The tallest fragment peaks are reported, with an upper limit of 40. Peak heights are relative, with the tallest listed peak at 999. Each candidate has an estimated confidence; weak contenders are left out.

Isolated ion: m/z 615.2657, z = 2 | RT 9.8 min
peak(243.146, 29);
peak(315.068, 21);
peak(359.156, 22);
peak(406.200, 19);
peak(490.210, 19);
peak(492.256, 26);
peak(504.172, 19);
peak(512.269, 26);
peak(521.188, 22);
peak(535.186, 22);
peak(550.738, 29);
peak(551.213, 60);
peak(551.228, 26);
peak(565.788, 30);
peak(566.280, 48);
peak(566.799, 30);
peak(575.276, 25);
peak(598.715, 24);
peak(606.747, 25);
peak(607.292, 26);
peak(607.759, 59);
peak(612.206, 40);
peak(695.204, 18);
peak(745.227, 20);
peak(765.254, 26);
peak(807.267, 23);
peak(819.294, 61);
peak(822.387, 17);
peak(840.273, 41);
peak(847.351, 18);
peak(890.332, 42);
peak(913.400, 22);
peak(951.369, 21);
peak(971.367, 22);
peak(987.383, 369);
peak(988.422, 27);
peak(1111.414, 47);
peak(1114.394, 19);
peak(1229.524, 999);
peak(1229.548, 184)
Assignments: parent at 1229.524, y8 at 987.383, y6 at 819.294, y9(2+) at 551.213, parent-H3PO4(2+) at 566.280, y7 at 890.332, internal PAAY(ph)E at 612.206, b2 at 243.146, parent-NH3(2+) at 606.747, y3-NH3 at 359.156, b8-NH3 at 951.369
Top candidate: KNPAAY(ph)ENDK
Assignment confidence: 90%
Calculated mass: 1228.5125 Da
Backbone bonds with an ion: 4 of 9
Taxon: Homo sapiens
Neutral mass: 1228.517 Da
Stretches of unproven order: A5-K10

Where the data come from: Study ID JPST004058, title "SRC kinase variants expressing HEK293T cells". Species sampled: Homo sapiens. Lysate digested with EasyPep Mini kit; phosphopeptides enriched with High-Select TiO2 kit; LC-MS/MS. Recorded for this sample: strain: HEK293T; material: cell lysate; extract: TiO2 phosphopeptide enrichment. Proteolysis: trypsin.